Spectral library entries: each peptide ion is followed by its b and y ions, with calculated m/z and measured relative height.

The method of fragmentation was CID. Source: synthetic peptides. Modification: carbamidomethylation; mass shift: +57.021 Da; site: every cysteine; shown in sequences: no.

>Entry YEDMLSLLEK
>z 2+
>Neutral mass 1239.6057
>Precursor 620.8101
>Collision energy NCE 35
m/e	Abund	label
276.1554	34	y2
293.1132	282	b2
295.1814	2	y5²⁺
351.7234	1	y6²⁺
389.2395	55	y3
408.1401	189	b3
417.2437	3	y7²⁺
474.7572	4	y8²⁺
502.3235	73	y4
539.1806	60	b4
539.2784	60	y9²⁺
589.3555	396	y5
652.2647	125	b5
702.4396	262	y6
739.2967	24	b6
833.4801	146	y7
852.3808	23	b7
948.5070	1000	y8
965.4648	27	b8
1077.5497	65	y9
1094.5074	27	b9
$$$$

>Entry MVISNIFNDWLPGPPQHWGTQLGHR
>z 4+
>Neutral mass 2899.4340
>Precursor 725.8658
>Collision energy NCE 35
m/e	Abund	label
231.1162	7	b2
256.8086	1	y7³⁺
305.6746	1	y5²⁺
312.1779	2	y2
344.2002	8	b3
356.1985	2	y6²⁺
364.5213	1	y9³⁺
369.1993	5	y3
407.2075	1	y10³⁺
431.2323	4	b4
439.5584	3	y11³⁺
471.9093	10	y12³⁺
477.7488	3	y8²⁺
482.2834	4	y4
523.2674	408	y14³⁺
545.2752	8	b5
546.2783	3	y9²⁺
560.9621	33	y15³⁺
610.3076	6	y10²⁺
610.3420	6	y5
622.9885	9	y16³⁺
658.3593	53	b6
658.8340	53	y11²⁺
661.3309	4	y17³⁺
699.3452	14	y18³⁺
707.3604	71	y12²⁺
711.3896	9	y6
735.8711	22	y13²⁺
748.3680	17	y19³⁺
768.4111	3	y7
784.3975	1000	y14²⁺
805.4277	9	b7
840.9395	54	y15²⁺
909.4481	1	b24³⁺
919.4706	6	b8
933.9792	8	y16²⁺
954.4904	1	y8
991.4926	10	y17²⁺
1034.4976	32	b9
1048.5140	5	y18²⁺
1091.5493	3	y9
1122.0483	1	y19²⁺
1178.5903	1	y20²⁺
1210.0862	1	b21²⁺
1220.5769	71	b10
1235.6118	1	y21²⁺
1316.6606	12	y11
1333.6609	36	b11
1335.6698	10	y23²⁺
1363.6685	1	b24²⁺
$$$$

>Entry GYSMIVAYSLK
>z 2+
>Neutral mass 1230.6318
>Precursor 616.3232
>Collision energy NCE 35
m/e	Abund	label
221.0921	100	b2
260.1969	79	y2
291.1683	3	y5²⁺
308.1241	135	b3
347.2289	532	y3
397.2445	11	y7²⁺
439.1646	95	b4
462.7648	5	y8²⁺
506.2808	143	y9²⁺
510.2922	805	y4
552.2487	562	b5
581.3293	557	y5
587.8124	41	y10²⁺
651.3171	340	b6
680.3978	1000	y6
722.3542	617	b7
793.4818	514	y7
885.4175	517	b8
924.5223	223	y8
972.4495	120	b9
1011.5543	536	y9
1085.5336	45	b10
$$$$

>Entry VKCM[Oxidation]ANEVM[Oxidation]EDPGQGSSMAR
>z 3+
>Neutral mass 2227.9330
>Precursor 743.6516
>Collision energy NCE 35
m/e	Abund	label
228.1707	8	b2
246.1561	29	y2
268.1220	2	b4²⁺
276.1339	9	y5²⁺
304.6447	6	y6²⁺
368.6740	34	y7²⁺
377.1966	32	y3
388.2013	15	b3
397.1847	10	y8²⁺
425.1833	18	b7²⁺
445.7111	959	y9²⁺
464.2286	78	y4
474.7175	42	b8²⁺
503.2245	103	y10²⁺
535.2367	41	b4
548.2352	87	b9²⁺
551.2606	102	y5
567.7458	39	y11²⁺
606.2738	64	b5
608.2820	546	y6
612.7565	78	b10²⁺
641.2635	218	y12²⁺
670.2700	1000	b11²⁺
690.7977	73	y13²⁺
718.7964	44	b12²⁺
720.3168	85	b6
736.3406	108	y7
747.3071	4	b13²⁺
755.3190	13	y14²⁺
793.3621	165	y8
811.3364	282	b14²⁺
812.3405	149	y15²⁺
839.8471	43	b15²⁺
847.8591	36	y16²⁺
849.3593	121	b7
883.3632	57	b16²⁺
890.4149	981	y9
926.8792	16	b17²⁺
948.4277	205	b8
992.3994	46	b18²⁺
1001.3921	69	y18²⁺
1005.4418	143	y10
1095.4631	56	b9
1134.4844	89	y11
1224.5057	42	b10
1281.5198	48	y12
1339.5327	293	b11
1380.5883	2	y13
1493.6069	3	b13
1621.6655	2	b14
1852.7510	1	b17
$$$$

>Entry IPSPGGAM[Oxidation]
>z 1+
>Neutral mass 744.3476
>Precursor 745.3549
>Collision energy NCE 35
m/e	Abund	label
211.1441	2	b2
237.0903	14	y2
294.1118	32	y3
298.1761	5	b3
351.1333	34	y4
395.2289	10	b4
448.1860	1000	y5
452.2504	27	b5
509.2718	47	b6
535.2181	343	y6
580.3090	268	b7
632.2708	238	y7
$$$$

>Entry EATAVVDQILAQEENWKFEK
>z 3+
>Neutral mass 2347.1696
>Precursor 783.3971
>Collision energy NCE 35
m/e	Abund	label
276.1554	2	y2
276.1630	2	y4²⁺
302.1347	7	b3
369.2027	2	y5²⁺
373.1718	14	b4
423.2238	8	y3
426.2242	73	y6²⁺
472.2402	25	b5
490.7455	7	y7²⁺
551.3188	4	y4
555.2667	21	y8²⁺
571.3086	17	b6
619.2960	20	y9²⁺
654.8146	85	y10²⁺
686.3356	7	b7
711.3566	110	y11²⁺
737.3981	12	y5
767.8986	45	y12²⁺
814.3941	6	b8
831.9279	81	y13²⁺
851.4410	7	y6
889.4414	793	y14²⁺
927.4782	6	b9
980.4836	11	y7
988.5098	1000	y16²⁺
1024.0283	203	y17²⁺
1040.5623	6	b10
1074.5522	198	y18²⁺
1101.5393	10	b19²⁺
1109.5262	10	y8
1110.0708	10	y19²⁺
1111.5994	9	b11
1237.5848	3	y9
1239.6580	3	b12
1308.6219	3	y10
1368.7006	1	b13
1421.7059	2	y11
1497.7432	1	b14
1662.8486	1	y13
$$$$